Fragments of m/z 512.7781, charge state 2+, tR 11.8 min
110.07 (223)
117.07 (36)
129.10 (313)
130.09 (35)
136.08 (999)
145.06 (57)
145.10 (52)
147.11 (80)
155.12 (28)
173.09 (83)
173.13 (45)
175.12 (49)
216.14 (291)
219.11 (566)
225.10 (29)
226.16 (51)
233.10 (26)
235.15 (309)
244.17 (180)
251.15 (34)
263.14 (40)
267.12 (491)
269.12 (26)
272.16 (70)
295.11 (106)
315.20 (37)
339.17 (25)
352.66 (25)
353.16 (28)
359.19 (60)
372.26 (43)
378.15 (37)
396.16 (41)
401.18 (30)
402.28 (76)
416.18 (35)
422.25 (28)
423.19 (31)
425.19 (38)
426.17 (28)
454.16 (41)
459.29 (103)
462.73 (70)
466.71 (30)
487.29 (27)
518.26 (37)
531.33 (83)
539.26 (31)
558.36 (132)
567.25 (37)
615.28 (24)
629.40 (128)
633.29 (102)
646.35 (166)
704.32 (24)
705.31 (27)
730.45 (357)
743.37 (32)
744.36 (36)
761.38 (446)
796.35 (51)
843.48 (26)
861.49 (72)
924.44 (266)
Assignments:
| m/z | ion |
|---|---|
| 147.11 | y1 +K |
| 244.17 | y2 +P |
| 372.26 | y3 +K |
| 459.29 | y4 +S |
| 558.36 | y5 +V |
| 629.40 | y6 +A |
| 315.20 | y6^2+ |
| 730.45 | y7 +T |
| 861.49 | y8 +M |
| 295.11 | b2 +YM |
| 396.16 | b3 +T |
| 129.10 | y1-H2O |
| 130.09 | y1-NH3 |
| 226.16 | y2-H2O |
| 843.48 | y8-H2O |
| 422.25 | y8-H2O^2+ |
| 378.15 | b3-H2O |
| 267.12 | a2 |
| 145.10 | internal TA-CO |
| 173.09 | internal TA |
| 216.14 | internal SK |
| 233.10 | internal MT |
| 272.16 | internal TAV |
| 359.19 | internal TAVS |
| 136.08 | Imm-Y |
ID: YMTAVSKPK (near certain)
Modifications: none; Elemental formula: C46H77N11O13S; Calculated mass: 1023.5423 Da; Residues the ladder does not order: none
Probably mixed in: VYDDEVRK [z=2] - b2 263.14, y3 402.28, y4 531.33, y5 646.35, y6 761.38, y7 924.44

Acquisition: Peptides were produced with trypsin as the protease. Tandem mass spectra were obtained by HCD.